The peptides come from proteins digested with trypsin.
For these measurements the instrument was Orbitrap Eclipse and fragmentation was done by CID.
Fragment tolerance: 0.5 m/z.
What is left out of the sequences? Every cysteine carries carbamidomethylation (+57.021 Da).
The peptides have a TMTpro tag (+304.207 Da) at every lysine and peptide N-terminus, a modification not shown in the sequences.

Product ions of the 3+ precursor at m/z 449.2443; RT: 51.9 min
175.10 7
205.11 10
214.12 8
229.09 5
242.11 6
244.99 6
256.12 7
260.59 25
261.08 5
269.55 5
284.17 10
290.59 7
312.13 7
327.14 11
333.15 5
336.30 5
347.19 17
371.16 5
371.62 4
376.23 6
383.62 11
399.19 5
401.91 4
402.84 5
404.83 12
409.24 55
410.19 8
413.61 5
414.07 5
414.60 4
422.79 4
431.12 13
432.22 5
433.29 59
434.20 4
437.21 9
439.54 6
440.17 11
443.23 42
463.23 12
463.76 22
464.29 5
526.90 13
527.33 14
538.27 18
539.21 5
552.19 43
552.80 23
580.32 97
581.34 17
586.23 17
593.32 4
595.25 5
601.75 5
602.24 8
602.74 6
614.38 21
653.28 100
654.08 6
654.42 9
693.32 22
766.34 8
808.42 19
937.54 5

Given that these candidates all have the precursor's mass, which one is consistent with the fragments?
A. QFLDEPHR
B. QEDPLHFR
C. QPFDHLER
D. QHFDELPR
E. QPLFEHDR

Candidate A.

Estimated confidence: 0.99
Identified fragments:
m/z 175.10: y1
m/z 312.13: y2
m/z 409.24: y3
m/z 205.11: y3(2+)
m/z 538.27: y4
m/z 269.55: y4(2+)
m/z 653.28: y5
m/z 327.14: y5(2+)
m/z 766.34: y6
m/z 383.62: y6(2+)
m/z 433.29: b1
m/z 580.32: b2
m/z 693.32: b3
m/z 347.19: b3(2+)
m/z 808.42: b4
m/z 404.83: b4(2+)
m/z 937.54: b5
m/z 586.23: b7(2+)
m/z 260.59: y4-H2O(2+)
m/z 552.19: a2
m/z 443.23: parent-H2O(3+)
m/z 410.19: y3 isotope
m/z 434.20: b1 isotope
m/z 539.21: y4 isotope
m/z 581.34: b2 isotope